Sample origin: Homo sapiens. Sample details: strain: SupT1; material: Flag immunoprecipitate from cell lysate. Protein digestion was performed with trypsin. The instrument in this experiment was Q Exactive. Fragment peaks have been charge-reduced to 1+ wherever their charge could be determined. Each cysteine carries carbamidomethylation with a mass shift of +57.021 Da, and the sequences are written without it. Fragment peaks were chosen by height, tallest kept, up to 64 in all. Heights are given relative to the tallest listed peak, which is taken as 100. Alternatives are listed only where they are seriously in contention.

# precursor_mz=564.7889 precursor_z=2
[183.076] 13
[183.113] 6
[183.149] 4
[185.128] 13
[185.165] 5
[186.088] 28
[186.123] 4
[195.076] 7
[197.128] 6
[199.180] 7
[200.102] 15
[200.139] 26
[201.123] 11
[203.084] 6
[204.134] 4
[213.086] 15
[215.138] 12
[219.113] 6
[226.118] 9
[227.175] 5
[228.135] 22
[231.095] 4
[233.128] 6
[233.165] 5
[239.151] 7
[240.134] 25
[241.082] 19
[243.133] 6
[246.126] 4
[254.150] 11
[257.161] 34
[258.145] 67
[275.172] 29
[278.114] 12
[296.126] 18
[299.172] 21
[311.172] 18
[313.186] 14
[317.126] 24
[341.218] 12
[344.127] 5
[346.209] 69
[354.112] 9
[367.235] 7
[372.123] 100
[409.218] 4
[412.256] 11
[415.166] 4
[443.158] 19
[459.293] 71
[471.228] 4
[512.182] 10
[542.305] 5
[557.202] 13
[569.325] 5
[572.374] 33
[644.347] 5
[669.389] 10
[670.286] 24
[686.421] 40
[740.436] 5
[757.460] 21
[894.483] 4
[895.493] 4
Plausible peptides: {"(-17.03)-QEMANILAQK": "confident"}
Calculated monoisotopic mass: 1127.5645 Da
Mass error: -1.1 ppm
Matched intensity: 76%
Bond coverage: 7 of 9
Species: Homo sapiens
Precursor neutral mass: 1127.563 Da
Residues the ladder does not order: Q1-E2, Q9-K10
Labelled peaks: int. LA (185.128), int. AN (186.088), int. IL-28 (199.180), int. AQ (200.102), int. NI-28 (200.139), int. MA (203.084), a2 (213.086), int. IL (227.175), int. NI (228.135), b2 (241.082), y2-18 (257.161), y2-17 (258.145), y2 (275.172), int. ANI (299.172), int. LAQ (313.186), int. MAN (317.126), int. NIL (341.218), a3 (344.127), y3 (346.209), b3-18 (354.112), b3 (372.123), int. ANIL (412.256), a4 (415.166), b4 (443.158), y4 (459.293), b5 (557.202), y5 (572.374), y6-17 (669.389), b6 (670.286), y6 (686.421), y7-17 (740.436), y7 (757.460)